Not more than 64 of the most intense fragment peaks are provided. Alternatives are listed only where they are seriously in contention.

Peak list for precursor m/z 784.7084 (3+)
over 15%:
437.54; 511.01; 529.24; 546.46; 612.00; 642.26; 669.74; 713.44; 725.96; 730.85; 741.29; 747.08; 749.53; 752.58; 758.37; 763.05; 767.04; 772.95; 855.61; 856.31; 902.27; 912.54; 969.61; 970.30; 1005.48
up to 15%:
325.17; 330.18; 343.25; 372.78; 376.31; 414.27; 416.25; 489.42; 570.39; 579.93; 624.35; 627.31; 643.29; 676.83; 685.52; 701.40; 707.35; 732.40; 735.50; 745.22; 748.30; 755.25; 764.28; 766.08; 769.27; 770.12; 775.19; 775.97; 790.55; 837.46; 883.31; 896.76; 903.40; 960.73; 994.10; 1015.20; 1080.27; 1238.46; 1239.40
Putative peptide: [Acetyl]-ATQADLMELDMAM[Oxidation]EPDRK[TMT6plex]
Conf.: 0.95
Modifications: acetylation on the N-terminus, oxidation on M13 and a TMT 6/10/11-plex tag on K18
Mass error: +1.0 ppm
Explained intensity: 58%
Bond coverage: 13 of 17
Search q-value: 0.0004
Assignments:
* 325.17 = b3-H2O+
* 343.25 = b3+
* 372.78 = y4++
* 376.31 = y1+
* 414.27 = b4+
* 511.01 = y6++ or b5-H2O+
* 529.24 = b5+
* 546.46 = y7++
* 612.00 = y8++
* 624.35 = b6-H2O+
* 642.26 = b6+
* 643.29 = b6+ M+1
* 669.74 = y9++
* 713.44 = y16+++
* 725.96 = y10++
* 745.22 = a7+
* 747.08 = y17+++
* 755.25 = b7-H2O+
* 790.55 = y11++
* 855.61 = y12++
* 902.27 = b8+
* 903.40 = b8+ M+1
* 912.54 = y13++
* 969.61 = y14++
* 1005.48 = y15++

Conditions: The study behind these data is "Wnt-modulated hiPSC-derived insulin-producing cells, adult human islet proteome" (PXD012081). Source organism: Homo sapiens. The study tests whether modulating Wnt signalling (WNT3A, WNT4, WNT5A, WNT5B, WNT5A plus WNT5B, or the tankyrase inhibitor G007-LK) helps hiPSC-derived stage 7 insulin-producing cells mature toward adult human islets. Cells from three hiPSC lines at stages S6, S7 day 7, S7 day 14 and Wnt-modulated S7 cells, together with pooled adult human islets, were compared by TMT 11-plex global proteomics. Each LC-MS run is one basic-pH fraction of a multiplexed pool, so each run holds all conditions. Conditions of this sample: run type: fraction series; material: hiPSC-derived pancreatic endocrine cells and adult pancreatic islets (mixed in TMT pool); extract: basic pH reversed-phase peptide fraction. The proteins were cleaved with trypsin. Mass spectrometer Orbitrap Fusion, fragmentation CID. Expect fragment mass errors of up to 0.5 m/z.